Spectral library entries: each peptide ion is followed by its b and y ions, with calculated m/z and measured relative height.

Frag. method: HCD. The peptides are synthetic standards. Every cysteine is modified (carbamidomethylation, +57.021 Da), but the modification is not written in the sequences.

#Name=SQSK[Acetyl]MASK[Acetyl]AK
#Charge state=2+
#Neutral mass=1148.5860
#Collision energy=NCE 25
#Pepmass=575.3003
M/Z | Relative intensity [%] | ion
---: | ---: | ---:
147.11 | 7 | y1
216.10 | 67 | b2
218.15 | 7 | y2
303.13 | 8 | b3
388.26 | 7 | y3
424.24 | 1 | y7^2
467.75 | 24 | y8^2
473.24 | 7 | b4
475.29 | 18 | y4
531.78 | 6 | y9^2
546.32 | 34 | y5
604.28 | 6 | b5
675.31 | 4 | b6
677.37 | 50 | y6
847.47 | 22 | y7
932.45 | 1 | b8
934.50 | 100 | y8
1003.49 | 4 | b9

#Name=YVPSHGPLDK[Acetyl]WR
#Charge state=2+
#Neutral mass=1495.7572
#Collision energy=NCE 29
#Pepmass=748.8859
M/Z | Relative intensity [%] | ion
---: | ---: | ---:
263.14 | 4 | b2
525.78 | 28 | y8^2
531.30 | 6 | y3
569.29 | 7 | y9^2
584.28 | 2 | b5
617.82 | 100 | y10^2
667.35 | 4 | y11^2
856.47 | 12 | y6
913.49 | 25 | y7
1050.55 | 5 | y8
1137.58 | 5 | y9
1234.63 | 14 | y10

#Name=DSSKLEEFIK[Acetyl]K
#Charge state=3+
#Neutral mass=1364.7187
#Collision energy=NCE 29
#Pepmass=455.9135
M/Z | Relative intensity [%] | ion
---: | ---: | ---:
147.11 | 19 | y1
203.07 | 24 | b2
215.65 | 6 | y3^2
289.19 | 18 | y4^2
317.22 | 100 | y2
418.19 | 4 | b4
430.30 | 74 | y3
531.28 | 10 | b5
538.82 | 14 | y8^2
577.37 | 60 | y4
582.34 | 57 | y9^2
625.85 | 28 | y10^2
660.32 | 16 | b6
706.41 | 25 | y5
789.36 | 14 | b7
835.46 | 26 | y6
936.43 | 3 | b8
948.54 | 33 | y7

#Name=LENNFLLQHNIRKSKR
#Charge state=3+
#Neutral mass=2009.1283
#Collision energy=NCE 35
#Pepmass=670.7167
M/Z | Relative intensity [%] | ion
---: | ---: | ---:
152.11 | 1 | y2^2
175.12 | 42 | y1
243.13 | 26 | b2
303.21 | 3 | y2
337.72 | 1 | y5^2
357.18 | 6 | b3
390.25 | 3 | y3
394.27 | 2 | y6^2
451.29 | 7 | y7^2
471.22 | 3 | b4
518.34 | 7 | y4
519.82 | 23 | y8^2
583.85 | 38 | y9^2
618.29 | 3 | b5
640.39 | 94 | y10^2
696.93 | 99 | y11^2
770.47 | 60 | y12^2
810.95 | 2 | b13^2
827.49 | 38 | y13^2
844.46 | 2 | b7
854.47 | 2 | b14^2
884.51 | 100 | y14^2
901.57 | 2 | y7
949.03 | 30 | y15^2
1038.63 | 1 | y8
1279.77 | 1 | y10

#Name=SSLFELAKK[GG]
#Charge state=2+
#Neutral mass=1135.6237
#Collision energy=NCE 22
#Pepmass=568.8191
M/Z | Relative intensity [%] | ion
---: | ---: | ---:
175.07 | 13 | b2
261.16 | 33 | y1
288.16 | 36 | b3
389.25 | 28 | y2
425.25 | 15 | y6^2
435.22 | 21 | b4
460.29 | 52 | y3
481.79 | 52 | y7^2
525.30 | 14 | y8^2
564.27 | 30 | b5
573.37 | 62 | y4
677.35 | 14 | b6
702.41 | 88 | y5
748.39 | 16 | b7
849.48 | 100 | y6
876.48 | 8 | b8
962.57 | 11 | y7

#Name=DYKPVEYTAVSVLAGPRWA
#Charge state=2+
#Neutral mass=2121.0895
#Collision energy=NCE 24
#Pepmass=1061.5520
M/Z | Relative intensity [%] | ion
---: | ---: | ---:
279.10 | 3 | b2
407.19 | 22 | b3
529.29 | 6 | y4
586.31 | 27 | y5
603.31 | 9 | b5
657.35 | 14 | y6
732.36 | 20 | b6
770.43 | 15 | y7
858.46 | 35 | y16^2
869.50 | 8 | y8
895.42 | 11 | b7
922.51 | 56 | y17^2
923.99 | 4 | b17^2
956.53 | 31 | y9
996.47 | 8 | b8
1004.04 | 100 | y18^2
1017.03 | 13 | b18^2
1067.50 | 9 | b9
1126.64 | 12 | y11
1166.57 | 13 | b10
1227.68 | 13 | y12
1352.67 | 3 | b12
1390.75 | 10 | y13
1715.91 | 4 | y16

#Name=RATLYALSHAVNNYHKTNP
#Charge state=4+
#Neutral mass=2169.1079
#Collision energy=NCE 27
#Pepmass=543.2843
M/Z | Relative intensity [%] | ion
---: | ---: | ---:
116.07 | 62 | y1
338.69 | 4 | b6^2
432.21 | 8 | y11^3
442.28 | 12 | b4
461.23 | 8 | y12^3
507.28 | 8 | b9^2
542.80 | 27 | b10^2
579.29 | 12 | y10^2
592.33 | 8 | b11^2
596.32 | 12 | y5
605.34 | 8 | b5
613.99 | 12 | b16^3
647.67 | 12 | b17^3
647.82 | 12 | y11^2
648.33 | 12 | y17^3
649.35 | 12 | b12^2
676.38 | 27 | b6
685.69 | 100 | b18^3
691.33 | 15 | y12^2
706.38 | 23 | b13^2
747.88 | 4 | y13^2
787.91 | 8 | b14^2
789.46 | 8 | b7
876.49 | 8 | b8

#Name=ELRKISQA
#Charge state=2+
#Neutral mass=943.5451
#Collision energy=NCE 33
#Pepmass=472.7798
M/Z | Relative intensity [%] | ion
---: | ---: | ---:
218.11 | 26 | y2
243.13 | 21 | b2
305.15 | 18 | y3
320.71 | 15 | b5^2
364.23 | 27 | b6^2
399.24 | 36 | b3
408.26 | 67 | y7^2
428.26 | 69 | b7^2
527.33 | 88 | b4
640.41 | 100 | b5
702.43 | 17 | y6
727.45 | 52 | b6
855.50 | 9 | b7